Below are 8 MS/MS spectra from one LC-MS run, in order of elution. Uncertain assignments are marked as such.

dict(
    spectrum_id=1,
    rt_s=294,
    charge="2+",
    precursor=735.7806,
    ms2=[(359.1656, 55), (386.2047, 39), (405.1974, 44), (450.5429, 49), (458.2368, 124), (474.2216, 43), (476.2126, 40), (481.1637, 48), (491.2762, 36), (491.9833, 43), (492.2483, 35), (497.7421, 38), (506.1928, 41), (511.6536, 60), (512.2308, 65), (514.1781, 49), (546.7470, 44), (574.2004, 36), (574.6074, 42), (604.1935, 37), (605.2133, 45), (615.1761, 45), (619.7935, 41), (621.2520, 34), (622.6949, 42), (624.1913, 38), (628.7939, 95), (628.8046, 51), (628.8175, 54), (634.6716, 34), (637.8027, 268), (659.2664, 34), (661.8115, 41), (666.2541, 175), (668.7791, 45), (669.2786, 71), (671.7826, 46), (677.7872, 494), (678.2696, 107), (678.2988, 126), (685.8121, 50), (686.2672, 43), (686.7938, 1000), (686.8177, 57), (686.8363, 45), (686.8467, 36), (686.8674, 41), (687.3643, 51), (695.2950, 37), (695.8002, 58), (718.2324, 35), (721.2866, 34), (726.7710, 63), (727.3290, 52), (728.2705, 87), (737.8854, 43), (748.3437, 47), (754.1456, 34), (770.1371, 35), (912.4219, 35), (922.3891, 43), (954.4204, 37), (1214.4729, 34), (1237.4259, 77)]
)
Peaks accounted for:
y11(2+) 678.2696
b3 359.1656
b4 458.2368
b10 1237.4259
y4-NH3 474.2216
y7-H3PO4 748.3437
precursor-H3PO4(2+) 686.7938
precursor-H2O(2+) 726.7710
Candidate sequences: {"DSRVS(ph)TSS(ph)QESK": "speculative, 30%", "DSRVS(ph)TS(ph)SQESK": "speculative, 20%", "DSRVS(ph)T(ph)SSQESK": "speculative, 20%", "DSRVS(ph)TSSQES(ph)K": "speculative, 5%"}
Localization is not certain.

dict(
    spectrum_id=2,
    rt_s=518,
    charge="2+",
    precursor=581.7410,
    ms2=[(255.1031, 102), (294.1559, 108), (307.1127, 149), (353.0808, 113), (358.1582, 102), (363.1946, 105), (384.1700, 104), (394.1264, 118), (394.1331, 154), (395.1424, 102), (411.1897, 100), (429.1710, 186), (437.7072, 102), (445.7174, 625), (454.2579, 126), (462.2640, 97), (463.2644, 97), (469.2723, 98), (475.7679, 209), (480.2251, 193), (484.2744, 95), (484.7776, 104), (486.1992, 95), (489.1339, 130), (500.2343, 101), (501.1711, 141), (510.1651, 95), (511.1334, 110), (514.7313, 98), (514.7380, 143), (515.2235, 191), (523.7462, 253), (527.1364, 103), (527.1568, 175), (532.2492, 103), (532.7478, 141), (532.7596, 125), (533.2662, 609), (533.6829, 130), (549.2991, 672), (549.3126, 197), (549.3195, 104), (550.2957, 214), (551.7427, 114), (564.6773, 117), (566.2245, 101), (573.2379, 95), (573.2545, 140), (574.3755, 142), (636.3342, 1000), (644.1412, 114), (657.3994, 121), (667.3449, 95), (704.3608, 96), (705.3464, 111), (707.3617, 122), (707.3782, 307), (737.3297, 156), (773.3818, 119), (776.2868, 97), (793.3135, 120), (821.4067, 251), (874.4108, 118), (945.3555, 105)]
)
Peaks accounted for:
y3 363.1946
y4 462.2640
y5 549.2991
y6 636.3342
y7 707.3617
y8 821.4067
b5 527.1568
y9-H3PO4(2+) 445.7174
y9-NH3(2+) 486.1992
b5-H3PO4 429.1710
precursor-H3PO4(2+) 532.7478
precursor-NH3(2+) 573.2379
int. S(ph)NA 353.0808
Candidate sequences: {"SSS(ph)NASSVSTR": "tentative, 45%", "S(ph)SSNASSVSTR": "speculative, 30%", "SS(ph)SNASSVSTR": "speculative, 20%"}
Localization is not certain.

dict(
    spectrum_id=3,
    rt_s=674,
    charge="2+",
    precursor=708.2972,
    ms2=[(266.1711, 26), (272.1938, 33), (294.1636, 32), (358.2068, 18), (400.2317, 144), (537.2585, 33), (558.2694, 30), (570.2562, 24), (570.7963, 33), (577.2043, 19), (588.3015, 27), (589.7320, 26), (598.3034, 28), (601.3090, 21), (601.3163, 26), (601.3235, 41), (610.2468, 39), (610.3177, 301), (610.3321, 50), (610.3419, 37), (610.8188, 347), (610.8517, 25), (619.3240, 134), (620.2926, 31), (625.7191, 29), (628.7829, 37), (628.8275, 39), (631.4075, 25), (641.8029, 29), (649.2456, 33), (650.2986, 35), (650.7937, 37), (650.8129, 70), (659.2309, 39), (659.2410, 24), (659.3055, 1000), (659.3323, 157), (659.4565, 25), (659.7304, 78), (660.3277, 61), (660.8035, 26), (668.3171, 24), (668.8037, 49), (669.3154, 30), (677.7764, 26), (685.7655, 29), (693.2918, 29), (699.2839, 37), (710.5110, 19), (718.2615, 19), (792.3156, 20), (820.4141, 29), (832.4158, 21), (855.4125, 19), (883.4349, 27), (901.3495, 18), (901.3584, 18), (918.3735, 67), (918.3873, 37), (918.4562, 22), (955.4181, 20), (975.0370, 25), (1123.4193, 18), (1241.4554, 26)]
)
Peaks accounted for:
y3 400.2317
y8 955.4181
b2 294.1636
b5 649.2456
b10 1241.4554
b6-H2O 718.2615
b8-H3PO4 918.3873
a2 266.1711
precursor-H3PO4(2+) 659.3055
precursor-H2O(2+) 699.2839
Candidate sequences: {"RHS(ph)TSSLS(ph)PQR": "fair, 70%", "RHS(ph)TSS(ph)LSPQR": "speculative, 15%"}
Localization is not certain.

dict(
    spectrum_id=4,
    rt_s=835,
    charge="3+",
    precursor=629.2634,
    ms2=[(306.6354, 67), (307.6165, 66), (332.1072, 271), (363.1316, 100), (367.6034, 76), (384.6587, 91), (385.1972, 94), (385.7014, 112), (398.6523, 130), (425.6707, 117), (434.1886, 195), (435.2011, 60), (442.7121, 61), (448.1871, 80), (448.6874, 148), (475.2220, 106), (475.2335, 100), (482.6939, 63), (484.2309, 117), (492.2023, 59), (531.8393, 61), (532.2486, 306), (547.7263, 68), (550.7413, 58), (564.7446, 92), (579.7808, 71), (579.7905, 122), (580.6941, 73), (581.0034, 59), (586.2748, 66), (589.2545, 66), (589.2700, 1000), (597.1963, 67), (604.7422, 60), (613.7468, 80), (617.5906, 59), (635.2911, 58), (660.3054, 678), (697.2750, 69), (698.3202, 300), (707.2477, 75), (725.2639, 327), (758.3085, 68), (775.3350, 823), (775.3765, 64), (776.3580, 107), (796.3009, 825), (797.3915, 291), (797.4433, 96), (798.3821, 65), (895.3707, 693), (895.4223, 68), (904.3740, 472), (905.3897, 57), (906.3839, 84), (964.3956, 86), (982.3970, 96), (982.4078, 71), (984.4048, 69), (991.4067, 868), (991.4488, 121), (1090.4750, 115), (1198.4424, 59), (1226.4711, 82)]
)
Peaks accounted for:
y4 475.2220
y5 532.2486
y6 589.2700
y7 660.3054
y8 775.3350
y9 904.3740
y10 991.4067
y11 1090.4750
b5 597.1963
b6 725.2639
b6(2+) 363.1316
b7 796.3009
b7(2+) 398.6523
b8 895.3707
b8(2+) 448.1871
b9 982.3970
b11 1226.4711
b11(2+) 613.7468
y8-NH3 758.3085
b6-H2O 707.2477
b7-H3PO4 698.3202
b8-H3PO4 797.3915
b9-H2O 964.3956
b9-H3PO4(2+) 442.7121
b9-H2O(2+) 482.6939
b11-H3PO4(2+) 564.7446
b11-H2O(2+) 604.7422
b14-H2O(2+) 697.2750
int. SED 332.1072
Candidate sequences: {"SDS(ph)RAQAVSEDAGGNEGR": "tentative, 60%", "S(ph)DSRAQAVSEDAGGNEGR": "tentative, 40%"}
Localization is not certain.

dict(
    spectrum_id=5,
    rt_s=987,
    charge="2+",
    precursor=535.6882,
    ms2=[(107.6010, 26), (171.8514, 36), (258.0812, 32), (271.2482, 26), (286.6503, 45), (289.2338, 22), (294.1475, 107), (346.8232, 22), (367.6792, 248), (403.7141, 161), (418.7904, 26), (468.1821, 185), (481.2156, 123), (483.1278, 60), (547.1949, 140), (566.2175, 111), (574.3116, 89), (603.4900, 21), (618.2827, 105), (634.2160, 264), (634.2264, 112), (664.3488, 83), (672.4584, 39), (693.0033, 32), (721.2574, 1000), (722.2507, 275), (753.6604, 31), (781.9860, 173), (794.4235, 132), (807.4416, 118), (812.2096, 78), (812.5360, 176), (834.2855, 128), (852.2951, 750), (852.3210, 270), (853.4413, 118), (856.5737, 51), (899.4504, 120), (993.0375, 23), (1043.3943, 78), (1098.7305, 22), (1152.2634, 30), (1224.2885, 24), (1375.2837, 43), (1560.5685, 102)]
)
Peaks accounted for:
y3 547.1949
y4 634.2264
y5 721.2574
y6 852.2951
y6-H2O 834.2855
Candidate sequences: {"SMMSSY(ph)ER": "firm, 99%"}

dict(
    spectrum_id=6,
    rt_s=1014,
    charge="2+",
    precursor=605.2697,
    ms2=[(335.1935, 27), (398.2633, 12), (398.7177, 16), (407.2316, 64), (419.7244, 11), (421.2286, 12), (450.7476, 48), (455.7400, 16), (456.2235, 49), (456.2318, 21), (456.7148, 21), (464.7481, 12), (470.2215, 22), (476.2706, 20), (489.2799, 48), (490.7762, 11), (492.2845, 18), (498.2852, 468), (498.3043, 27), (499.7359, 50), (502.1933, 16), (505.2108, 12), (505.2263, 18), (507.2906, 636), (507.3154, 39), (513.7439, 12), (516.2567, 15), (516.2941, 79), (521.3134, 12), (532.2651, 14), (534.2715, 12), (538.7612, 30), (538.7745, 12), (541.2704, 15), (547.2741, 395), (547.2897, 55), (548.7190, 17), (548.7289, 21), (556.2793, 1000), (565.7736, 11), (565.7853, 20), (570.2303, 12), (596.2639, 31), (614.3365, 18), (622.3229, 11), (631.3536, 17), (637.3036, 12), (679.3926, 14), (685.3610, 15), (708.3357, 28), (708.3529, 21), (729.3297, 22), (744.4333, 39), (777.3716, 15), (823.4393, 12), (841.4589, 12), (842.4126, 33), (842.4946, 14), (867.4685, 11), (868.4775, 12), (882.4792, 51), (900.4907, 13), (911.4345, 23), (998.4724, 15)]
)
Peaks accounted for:
y3 335.1935
y4 502.1933
y6 729.3297
y7 842.4126
y8(2+) 505.2108
y9(2+) 548.7289
b5 637.3036
b6 708.3357
y6-H3PO4 631.3536
y7-H3PO4 744.4333
y8-H3PO4 911.4345
y8-H3PO4(2+) 456.2235
y9-H3PO4 998.4724
y9-H3PO4(2+) 499.7359
b7-H3PO4 777.3716
precursor-H3PO4(2+) 556.2793
precursor-H2O(2+) 596.2639
Candidate sequences: {"LSS(ph)LRAS(ph)TSK": "good, 90%", "LSS(ph)LRASTS(ph)K": "speculative, 10%"}
Localization is not certain.

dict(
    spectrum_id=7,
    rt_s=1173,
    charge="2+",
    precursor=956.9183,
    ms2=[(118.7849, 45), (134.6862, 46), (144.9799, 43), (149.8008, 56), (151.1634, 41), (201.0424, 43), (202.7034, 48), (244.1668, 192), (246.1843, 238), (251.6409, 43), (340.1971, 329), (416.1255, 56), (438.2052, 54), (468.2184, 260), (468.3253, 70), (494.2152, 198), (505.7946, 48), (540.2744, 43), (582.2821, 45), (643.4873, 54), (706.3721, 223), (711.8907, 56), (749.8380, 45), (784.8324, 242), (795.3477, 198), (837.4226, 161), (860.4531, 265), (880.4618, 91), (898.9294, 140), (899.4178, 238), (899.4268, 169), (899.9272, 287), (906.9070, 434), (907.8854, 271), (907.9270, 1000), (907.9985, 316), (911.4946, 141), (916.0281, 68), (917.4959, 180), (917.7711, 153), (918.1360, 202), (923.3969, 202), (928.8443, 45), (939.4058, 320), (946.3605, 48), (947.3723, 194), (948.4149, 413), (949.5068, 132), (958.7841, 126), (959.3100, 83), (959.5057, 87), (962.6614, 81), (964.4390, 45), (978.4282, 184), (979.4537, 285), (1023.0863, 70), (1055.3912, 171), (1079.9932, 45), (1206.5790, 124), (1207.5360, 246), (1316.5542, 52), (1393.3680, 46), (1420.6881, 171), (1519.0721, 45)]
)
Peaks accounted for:
y2 244.1668
y9 978.4282
y11 1207.5360
b4 494.2152
y9-H3PO4 880.4618
b8-H3PO4 837.4226
b12-H3PO4 1206.5790
precursor-H3PO4(2+) 907.9270
precursor-NH3(2+) 948.4149
Candidate sequences: {"RGS(ph)LPDTQPSQGPST(ph)PK": "tentative, 50%", "RGS(ph)LPDTQPSQGPS(ph)TPK": "speculative, 35%"}
Localization is not certain.

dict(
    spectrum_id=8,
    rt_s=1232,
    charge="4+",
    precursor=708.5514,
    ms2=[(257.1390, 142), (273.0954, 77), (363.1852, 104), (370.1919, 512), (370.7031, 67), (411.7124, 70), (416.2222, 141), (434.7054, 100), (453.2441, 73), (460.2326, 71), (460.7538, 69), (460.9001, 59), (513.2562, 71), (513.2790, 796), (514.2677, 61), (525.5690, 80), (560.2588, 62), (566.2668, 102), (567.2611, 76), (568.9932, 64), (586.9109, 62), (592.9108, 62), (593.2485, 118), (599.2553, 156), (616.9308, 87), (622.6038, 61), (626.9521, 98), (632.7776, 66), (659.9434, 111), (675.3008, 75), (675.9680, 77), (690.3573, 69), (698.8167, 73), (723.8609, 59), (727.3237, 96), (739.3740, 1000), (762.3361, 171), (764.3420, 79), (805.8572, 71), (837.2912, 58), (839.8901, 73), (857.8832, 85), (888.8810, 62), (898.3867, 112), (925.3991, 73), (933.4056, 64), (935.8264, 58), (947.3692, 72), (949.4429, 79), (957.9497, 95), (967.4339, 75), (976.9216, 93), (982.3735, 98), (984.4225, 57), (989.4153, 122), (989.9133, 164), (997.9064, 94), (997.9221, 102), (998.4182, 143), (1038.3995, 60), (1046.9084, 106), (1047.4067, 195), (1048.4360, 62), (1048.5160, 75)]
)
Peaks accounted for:
y4 416.2222
y5 513.2790
y5(2+) 257.1390
y7 739.3740
y7(2+) 370.1919
y8(2+) 434.7054
b6(2+) 363.1852
b7(2+) 411.7124
b8(2+) 460.2326
b14(2+) 762.3361
b15(2+) 805.8572
b18(2+) 982.3735
b19(2+) 1046.9084
y15-H3PO4(2+) 727.3237
b18-H3PO4(2+) 933.4056
b19-H3PO4(2+) 997.9221
b19-NH3(2+) 1038.3995
b19-H3PO4(2+) iso1 998.4182
b19(2+) iso1 1047.4067
Candidate sequences: {"RREEGPPPPS(ph)PDGASS(ph)DAEPEPPSGR": "tentative, 55%", "RREEGPPPPS(ph)PDGAS(ph)SDAEPEPPSGR": "speculative, 35%"}
Localization is not certain.

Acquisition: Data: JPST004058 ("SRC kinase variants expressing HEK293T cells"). Sample origin: Homo sapiens. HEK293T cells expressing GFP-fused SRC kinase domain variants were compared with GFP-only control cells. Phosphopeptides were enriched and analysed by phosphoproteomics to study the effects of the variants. The sample: strain: HEK293T; material: cell lysate; extract: TiO2 phosphopeptide enrichment. Proteolysis was carried out with trypsin.